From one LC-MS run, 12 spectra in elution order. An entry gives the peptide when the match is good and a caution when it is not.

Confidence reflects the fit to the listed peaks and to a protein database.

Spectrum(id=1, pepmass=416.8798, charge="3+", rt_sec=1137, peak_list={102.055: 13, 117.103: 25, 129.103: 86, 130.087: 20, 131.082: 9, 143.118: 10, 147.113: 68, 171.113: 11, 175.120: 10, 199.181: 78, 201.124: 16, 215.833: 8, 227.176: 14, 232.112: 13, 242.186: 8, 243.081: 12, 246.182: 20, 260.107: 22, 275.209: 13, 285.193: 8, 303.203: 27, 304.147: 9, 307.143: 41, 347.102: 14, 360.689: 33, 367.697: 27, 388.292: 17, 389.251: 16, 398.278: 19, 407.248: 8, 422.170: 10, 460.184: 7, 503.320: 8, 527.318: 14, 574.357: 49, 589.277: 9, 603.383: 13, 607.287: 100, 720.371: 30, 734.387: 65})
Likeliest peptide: KGVIEGQEM(ox)NK (high)
Monoisotopic mass: 1247.6180 Da
Explained intensity: 24%
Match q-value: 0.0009
From protein: PSII 6.1 kDa protein (Esi_0476_0011, D7G2H7)
Residues: 117-127
Peak identities: 147.11 [y1] | 131.08 [y2++] | 285.19 [b3] | 398.28 [b4] | 527.32 [b5] | 129.10 [y1-H2O] | 130.09 [y1-NH3] | 102.06 [imm(E)]

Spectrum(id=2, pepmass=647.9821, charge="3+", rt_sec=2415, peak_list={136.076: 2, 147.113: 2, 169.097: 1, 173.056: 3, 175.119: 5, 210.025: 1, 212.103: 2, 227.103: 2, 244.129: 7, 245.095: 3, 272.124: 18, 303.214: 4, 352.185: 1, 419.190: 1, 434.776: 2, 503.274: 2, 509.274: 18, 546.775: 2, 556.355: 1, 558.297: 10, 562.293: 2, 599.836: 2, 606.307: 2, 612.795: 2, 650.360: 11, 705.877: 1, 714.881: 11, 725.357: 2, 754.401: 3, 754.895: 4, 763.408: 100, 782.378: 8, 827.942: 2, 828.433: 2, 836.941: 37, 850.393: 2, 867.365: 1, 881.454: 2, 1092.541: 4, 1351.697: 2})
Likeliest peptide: FKGC(cam)LPM(ox)PNVGYGSDKR (high)
Monoisotopic mass: 1940.9237 Da
Explained intensity: 13%
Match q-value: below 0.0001
From protein: Ribosomal protein L32 (Esi_0082_0012, D8LTG6)
Residues: 50-66
Peak identities: 175.12 [y1] | 303.21 [y2] | 562.29 [y5] | 725.36 [y6] | 782.38 [y7] | 881.45 [y8] | 1092.54 [y10] | 546.78 [y10++] | 606.31 [b5] | 352.19 [b6++] | 850.39 [b7] | 136.08 [imm(Y)]

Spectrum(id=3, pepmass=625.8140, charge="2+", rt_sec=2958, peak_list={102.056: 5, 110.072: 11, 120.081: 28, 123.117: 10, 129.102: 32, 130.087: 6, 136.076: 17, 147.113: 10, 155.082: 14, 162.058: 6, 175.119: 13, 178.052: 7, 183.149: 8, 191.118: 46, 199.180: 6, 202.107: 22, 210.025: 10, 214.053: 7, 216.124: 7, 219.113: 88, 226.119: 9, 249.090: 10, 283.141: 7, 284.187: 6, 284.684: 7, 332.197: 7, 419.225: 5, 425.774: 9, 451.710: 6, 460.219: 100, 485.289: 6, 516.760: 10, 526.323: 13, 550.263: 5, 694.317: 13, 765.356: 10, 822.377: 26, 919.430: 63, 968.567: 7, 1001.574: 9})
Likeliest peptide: AFLPGAGSMTNGK (very high)
Monoisotopic mass: 1249.6125 Da
Explained intensity: 71%
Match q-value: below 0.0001
From protein: Uncharacterized protein (Esi_0103_0021, D8LCE7)
Residues: 94-106
Peak identities: 147.11 [y1] | 419.23 [y4] | 550.26 [y5] | 694.32 [y7] | 765.36 [y8] | 822.38 [y9] | 919.43 [y10] | 460.22 [y10++] | 516.76 [y11++] | 219.11 [b2] | 332.20 [b3] | 129.10 [y1-H2O] | 130.09 [y1-NH3] | 451.71 [y10-NH3++] | 191.12 [a2] | 155.08 [int(PG)] | 226.12 [int(PGA)] | 283.14 [int(PGAG)] | 120.08 [imm(F)]

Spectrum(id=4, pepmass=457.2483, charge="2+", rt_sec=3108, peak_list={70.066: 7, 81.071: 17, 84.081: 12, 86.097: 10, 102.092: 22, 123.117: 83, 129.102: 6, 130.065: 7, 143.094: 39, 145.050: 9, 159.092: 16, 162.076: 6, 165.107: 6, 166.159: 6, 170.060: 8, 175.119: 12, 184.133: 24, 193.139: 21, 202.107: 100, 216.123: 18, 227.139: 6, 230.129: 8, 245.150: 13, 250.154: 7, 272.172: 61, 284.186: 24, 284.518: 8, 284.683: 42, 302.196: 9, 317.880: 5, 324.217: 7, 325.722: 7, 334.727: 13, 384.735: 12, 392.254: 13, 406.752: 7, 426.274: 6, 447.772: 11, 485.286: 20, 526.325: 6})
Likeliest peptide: WAGVLDPR (high)
Monoisotopic mass: 912.4818 Da
Explained intensity: 16%
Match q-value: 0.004
From protein: Uncharacterized protein (Esi_0176_0063, D8LGT3)
Residues: 87-94
Peak identities: 175.12 [y1] | 272.17 [y2] | 230.13 [a2] | 70.07 [imm(P)] | 86.10 [imm(L/I)] | 159.09 [imm(W)]

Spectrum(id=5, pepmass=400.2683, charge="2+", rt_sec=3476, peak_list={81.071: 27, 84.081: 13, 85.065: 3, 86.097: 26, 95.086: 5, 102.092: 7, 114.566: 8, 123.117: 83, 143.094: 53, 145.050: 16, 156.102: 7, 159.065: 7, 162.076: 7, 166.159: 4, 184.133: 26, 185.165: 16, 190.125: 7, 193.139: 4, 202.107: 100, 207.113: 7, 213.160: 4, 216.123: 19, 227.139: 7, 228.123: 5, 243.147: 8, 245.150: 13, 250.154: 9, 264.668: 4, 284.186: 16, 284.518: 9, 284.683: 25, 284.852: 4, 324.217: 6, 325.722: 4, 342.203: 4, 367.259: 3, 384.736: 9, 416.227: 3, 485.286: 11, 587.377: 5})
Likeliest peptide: IVLDLVK (low)
Peak identities: 587.38 [y5] | 213.16 [b2] | 185.17 [a2] | 84.08 [imm(K-NH3)] | 86.10 [imm(L/I)]

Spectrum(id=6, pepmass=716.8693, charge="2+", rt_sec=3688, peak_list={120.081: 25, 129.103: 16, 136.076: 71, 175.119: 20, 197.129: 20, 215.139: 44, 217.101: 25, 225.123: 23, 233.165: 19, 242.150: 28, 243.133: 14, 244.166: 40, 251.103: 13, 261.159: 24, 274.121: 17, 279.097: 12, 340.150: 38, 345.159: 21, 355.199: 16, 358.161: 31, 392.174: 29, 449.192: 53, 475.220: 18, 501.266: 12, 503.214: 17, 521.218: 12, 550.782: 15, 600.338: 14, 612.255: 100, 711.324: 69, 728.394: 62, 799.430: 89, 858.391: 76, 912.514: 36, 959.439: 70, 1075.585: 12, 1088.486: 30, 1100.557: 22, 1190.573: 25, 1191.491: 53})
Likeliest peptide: ELDYLAGAVQEPK (very high)
Monoisotopic mass: 1431.7246 Da
Explained intensity: 43%
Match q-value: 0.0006
From protein: Phosphoglycerate kinase (Esi_0151_0005, D8LFP9)
Residues: 222-234
Peak identities: 244.17 [y2] | 501.27 [y4] | 600.34 [y5] | 728.39 [y7] | 799.43 [y8] | 912.51 [y9] | 1075.59 [y10] | 243.13 [b2] | 358.16 [b3] | 521.22 [b4] | 129.10 [y1-H2O] | 355.20 [y3-H2O] | 225.12 [b2-H2O] | 340.15 [b3-H2O] | 503.21 [b4-H2O] | 215.14 [a2] | 242.15 [int(LAG)] | 136.08 [imm(Y)]

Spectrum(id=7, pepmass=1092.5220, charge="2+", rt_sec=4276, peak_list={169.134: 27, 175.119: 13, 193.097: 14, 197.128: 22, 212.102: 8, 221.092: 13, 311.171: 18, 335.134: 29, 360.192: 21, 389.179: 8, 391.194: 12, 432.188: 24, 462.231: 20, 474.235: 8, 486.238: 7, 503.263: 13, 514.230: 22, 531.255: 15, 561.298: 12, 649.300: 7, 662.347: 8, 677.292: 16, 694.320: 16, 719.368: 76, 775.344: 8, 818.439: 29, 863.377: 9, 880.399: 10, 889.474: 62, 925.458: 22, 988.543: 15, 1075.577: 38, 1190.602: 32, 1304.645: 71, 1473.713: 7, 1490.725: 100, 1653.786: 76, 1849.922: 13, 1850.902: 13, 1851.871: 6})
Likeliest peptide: GYNPVYWNDSVAVGTVASER (very high)
Monoisotopic mass: 2183.0283 Da
Explained intensity: 95%
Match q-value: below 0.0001
From protein: Uncharacterized protein (Esi_0220_0016, D8LIM4)
Residues: 64-83
Peak identities: 175.12 [y1] | 391.19 [y3] | 462.23 [y4] | 561.30 [y5] | 662.35 [y6] | 719.37 [y7] | 818.44 [y8] | 889.47 [y9] | 988.54 [y10] | 1075.58 [y11] | 1190.60 [y12] | 1304.65 [y13] | 1490.73 [y14] | 1653.79 [y15] | 1849.92 [y17] | 925.46 [y17++] | 221.09 [b2] | 335.13 [b3] | 432.19 [b4] | 531.26 [b5] | 694.32 [b6] | 880.40 [b7] | 514.23 [b5-NH3] | 677.29 [b6-NH3] | 863.38 [b7-NH3] | 193.10 [a2] | 503.26 [a5] | 169.13 [int(PV-CO)] | 197.13 [int(PV)] | 212.10 [int(NP)] | 311.17 [int(NPV)] | 360.19 [int(PVY)] | 474.24 [int(YNPV)] | 775.34 [int(PVYWND)]

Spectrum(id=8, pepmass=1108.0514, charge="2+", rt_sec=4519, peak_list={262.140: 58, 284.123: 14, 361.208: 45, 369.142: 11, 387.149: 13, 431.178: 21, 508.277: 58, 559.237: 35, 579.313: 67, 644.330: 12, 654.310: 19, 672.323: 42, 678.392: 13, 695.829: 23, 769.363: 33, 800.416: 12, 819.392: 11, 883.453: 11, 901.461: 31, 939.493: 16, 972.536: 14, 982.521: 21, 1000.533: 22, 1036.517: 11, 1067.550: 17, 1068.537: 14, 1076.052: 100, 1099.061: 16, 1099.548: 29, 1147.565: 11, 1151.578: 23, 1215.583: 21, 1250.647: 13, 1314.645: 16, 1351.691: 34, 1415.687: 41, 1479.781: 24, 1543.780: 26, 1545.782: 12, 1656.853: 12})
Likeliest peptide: ATEEQLKTVM(ox)ENFVAFVDK (very high)
Monoisotopic mass: 2214.0878 Da
Explained intensity: 95%
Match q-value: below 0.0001
From protein: Albumin (ALB, P02769)
Residues: 562-580
Peak identities: 262.14 [y2] | 361.21 [y3] | 508.28 [y4] | 579.31 [y5] | 678.39 [y6] | 939.49 [y8] | 1068.54 [y9] | 1215.58 [y10] | 1314.65 [y11] | 1415.69 [y12] | 1543.78 [y13] | 1656.85 [y14] | 431.18 [b4] | 559.24 [b5] | 672.32 [b6] | 800.42 [b7] | 901.46 [b8] | 1000.53 [b9] | 1147.57 [b10] | 695.83 [b12++] | 769.36 [b13++] | 1151.58 [y10-CH4SO] | 1250.65 [y11-CH4SO] | 1351.69 [y12-CH4SO] | 1479.78 [y13-CH4SO] | 284.12 [b3-H2O] | 654.31 [b6-H2O] | 883.45 [b8-H2O] | 982.52 [b9-H2O] | 644.33 [a6] | 972.54 [a9] | 1076.05 [parent-CH4SO++] | 1099.06 [parent-H2O++] | 1099.55 [parent-NH3++] | 369.14 [int(EEQ-H2O)] | 387.15 [int(EEQ)]

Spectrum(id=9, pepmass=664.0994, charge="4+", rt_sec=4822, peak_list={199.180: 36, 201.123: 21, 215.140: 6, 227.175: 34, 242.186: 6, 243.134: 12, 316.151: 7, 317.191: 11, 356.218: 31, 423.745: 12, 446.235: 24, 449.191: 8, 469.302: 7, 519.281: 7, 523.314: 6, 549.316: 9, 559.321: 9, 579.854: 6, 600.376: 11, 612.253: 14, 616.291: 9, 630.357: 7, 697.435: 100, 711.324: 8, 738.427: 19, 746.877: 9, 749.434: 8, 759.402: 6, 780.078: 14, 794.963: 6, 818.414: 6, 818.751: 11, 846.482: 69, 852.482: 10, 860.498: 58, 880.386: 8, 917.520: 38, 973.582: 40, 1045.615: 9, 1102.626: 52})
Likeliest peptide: TVDPM(ox)TLKEWYDIKAPSIFQVR (high)
Monoisotopic mass: 2652.3622 Da
Explained intensity: 28%
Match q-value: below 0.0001
From protein: Small ribosomal subunit protein eS1 (Esi_0144_0039, D7FKH7)
Residues: 19-40
Peak identities: 549.32 [y4] | 749.43 [y6] | 846.48 [y7] | 423.75 [y7++] | 917.52 [y8] | 1045.62 [y9] | 523.31 [y9++] | 579.85 [y10++] | 780.08 [y19+++] | 818.41 [y20+++] | 201.12 [b2] | 316.15 [b3] | 818.75 [y20+++ isotope]
Probable second peptide in the scan: LLELYPNVLVR, 2+, precursor 664.90. Ions: 227.18 [b2] | 356.22 [b3] | 469.30 [b4] | 697.44 [y6] | 860.50 [y7] | 973.58 [y8] | 1102.63 [y9]

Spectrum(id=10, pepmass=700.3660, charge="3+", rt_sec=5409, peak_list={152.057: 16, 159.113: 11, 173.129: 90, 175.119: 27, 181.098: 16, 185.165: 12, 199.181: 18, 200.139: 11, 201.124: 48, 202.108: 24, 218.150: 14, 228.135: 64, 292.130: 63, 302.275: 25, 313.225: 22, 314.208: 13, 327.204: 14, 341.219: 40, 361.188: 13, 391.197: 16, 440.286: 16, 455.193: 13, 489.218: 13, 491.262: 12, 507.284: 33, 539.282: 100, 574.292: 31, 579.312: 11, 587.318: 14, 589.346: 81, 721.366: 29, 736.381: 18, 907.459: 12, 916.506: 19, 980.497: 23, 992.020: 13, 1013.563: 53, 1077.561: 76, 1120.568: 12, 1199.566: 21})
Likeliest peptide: GGLLVYQYQPPFM(ox)PGFLR (high)
Monoisotopic mass: 2098.0710 Da
Explained intensity: 54%
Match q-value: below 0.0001
From protein: SOUL heme-binding protein (Esi_0003_0023, D7FVU1)
Residues: 214-231
Peak identities: 175.12 [y1] | 589.35 [y5] | 736.38 [y6] | 980.50 [y8] | 1077.56 [y9] | 539.28 [y9++] | 228.14 [b3] | 341.22 [b4] | 440.29 [b5] | 916.51 [y8-CH4SO] | 1013.56 [y9-CH4SO] | 507.28 [y9-CH4SO++] | 200.14 [a3] | 313.23 [a4] | 391.20 [int(VYQ)] | 455.19 [int(YQY)] | 489.22 [int(PPFM(ox))]

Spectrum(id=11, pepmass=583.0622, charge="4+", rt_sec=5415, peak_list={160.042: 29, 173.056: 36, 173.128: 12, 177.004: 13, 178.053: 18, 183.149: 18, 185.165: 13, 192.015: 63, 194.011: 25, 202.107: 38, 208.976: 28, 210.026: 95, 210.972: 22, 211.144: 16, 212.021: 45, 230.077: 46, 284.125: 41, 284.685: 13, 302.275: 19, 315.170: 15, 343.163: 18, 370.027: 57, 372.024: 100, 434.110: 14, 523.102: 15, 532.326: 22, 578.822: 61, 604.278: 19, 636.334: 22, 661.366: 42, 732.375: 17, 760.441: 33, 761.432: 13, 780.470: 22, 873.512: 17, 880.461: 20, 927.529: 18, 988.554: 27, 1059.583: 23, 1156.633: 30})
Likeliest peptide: DGGLVKPLFMDPADLVEAWKK (very high)
Monoisotopic mass: 2328.2188 Da
Explained intensity: 42%
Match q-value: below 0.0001
From protein: Tic22-like (Esi_0371_0006, D7FZH1)
Residues: 301-321
Peak identities: 532.33 [y4] | 661.37 [y5] | 760.44 [y6] | 873.51 [y7] | 988.55 [y8] | 1059.58 [y9] | 1156.63 [y10] | 578.82 [y10++] | 636.33 [y11++] | 880.46 [y15++] | 173.06 [b2] | 230.08 [b3] | 343.16 [b4] | 780.47 [b8] | 927.53 [b9] | 284.13 [int(DPA)] | 604.28 [int(PLFMD)]

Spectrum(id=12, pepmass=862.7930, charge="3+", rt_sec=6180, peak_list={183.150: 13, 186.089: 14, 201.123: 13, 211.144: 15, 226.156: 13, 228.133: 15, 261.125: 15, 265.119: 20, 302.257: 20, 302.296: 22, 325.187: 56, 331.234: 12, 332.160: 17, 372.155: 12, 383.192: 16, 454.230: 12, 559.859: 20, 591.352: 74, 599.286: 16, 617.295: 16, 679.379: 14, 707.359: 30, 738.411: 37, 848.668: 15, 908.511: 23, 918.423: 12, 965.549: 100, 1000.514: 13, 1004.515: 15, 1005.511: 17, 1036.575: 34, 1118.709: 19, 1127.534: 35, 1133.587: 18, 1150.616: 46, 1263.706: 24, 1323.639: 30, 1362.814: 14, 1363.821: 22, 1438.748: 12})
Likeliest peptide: EYPLNPLGDAGPVINAGGLFPYAIK (high)
Monoisotopic mass: 2585.3530 Da
Explained intensity: 70%
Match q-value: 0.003
From protein: 3-isopropylmalate dehydratase (Esi_0069_0026, D8LRK8)
Residues: 222-246
Peak identities: 331.23 [y3] | 591.35 [y5] | 738.41 [y6] | 908.51 [y8] | 965.55 [y9] | 1036.58 [y10] | 1150.62 [y11] | 1263.71 [y12] | 617.30 [b5] | 1127.53 [b11] | 1323.64 [b13] | 1133.59 [y11-NH3] | 372.16 [b3-H2O] | 599.29 [b5-H2O] | 265.12 [a2] | 183.15 [int(PL-CO)] | 211.14 [int(PL)] | 228.13 [int(LN)] | 261.13 [int(YP)] | 325.19 [int(PLN)] | 332.16 [int(PYA)] | 383.19 [int(PLGD)] | 454.23 [int(PLGDA)]

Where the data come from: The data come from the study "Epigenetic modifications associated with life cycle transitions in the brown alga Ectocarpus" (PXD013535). The origin of the sample is Ectocarpus siliculosus. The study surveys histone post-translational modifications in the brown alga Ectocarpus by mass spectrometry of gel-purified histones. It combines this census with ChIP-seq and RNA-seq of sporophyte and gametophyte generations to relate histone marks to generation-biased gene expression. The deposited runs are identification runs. Sample conditions: strain: Ec32; material: histones from isolated nuclei; extract: acid-extracted histones, SDS-PAGE gel band, protease digest. Protease for the digest: trypsin. Run on Q Exactive HF-X, fragmented with HCD.